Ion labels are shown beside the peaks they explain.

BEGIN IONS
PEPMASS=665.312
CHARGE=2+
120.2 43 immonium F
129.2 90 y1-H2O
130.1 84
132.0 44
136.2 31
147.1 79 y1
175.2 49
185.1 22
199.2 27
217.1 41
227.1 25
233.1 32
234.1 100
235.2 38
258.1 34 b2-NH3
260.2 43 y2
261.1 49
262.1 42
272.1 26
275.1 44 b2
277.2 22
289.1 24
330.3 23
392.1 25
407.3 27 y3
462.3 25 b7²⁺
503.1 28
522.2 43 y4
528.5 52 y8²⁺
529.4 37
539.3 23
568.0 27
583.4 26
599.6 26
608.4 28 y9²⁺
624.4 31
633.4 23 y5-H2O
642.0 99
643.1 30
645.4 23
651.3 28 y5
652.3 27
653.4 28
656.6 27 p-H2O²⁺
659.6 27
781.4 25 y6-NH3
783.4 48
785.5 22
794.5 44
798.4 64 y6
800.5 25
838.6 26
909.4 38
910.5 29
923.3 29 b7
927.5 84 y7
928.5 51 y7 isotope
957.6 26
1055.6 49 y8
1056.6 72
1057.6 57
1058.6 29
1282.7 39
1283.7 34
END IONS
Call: NC[Carbamidomethyl]KEFEDFLK
Reliability: 99%
Modifications: carbamidomethylation on C2 | Formula: C59H88N14O19S | Matched intensity: 35% | Cleavages seen: 9 of 9 | Source protein: Proline-serine-threonine phosphatase-interacting protein 2 (PSTPIP2, Q9H939) | Residues: 34-43

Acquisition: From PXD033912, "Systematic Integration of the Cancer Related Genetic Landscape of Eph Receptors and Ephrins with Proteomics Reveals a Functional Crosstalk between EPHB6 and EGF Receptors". Species of origin: Homo sapiens. Experimental condition: strain: HEK293 Flp-In T-REx; material: cells; extract: streptavidin pulldown (BioID). Which instrument? Orbitrap Fusion. The fragment scans are low resolution (about ±0.5 m/z).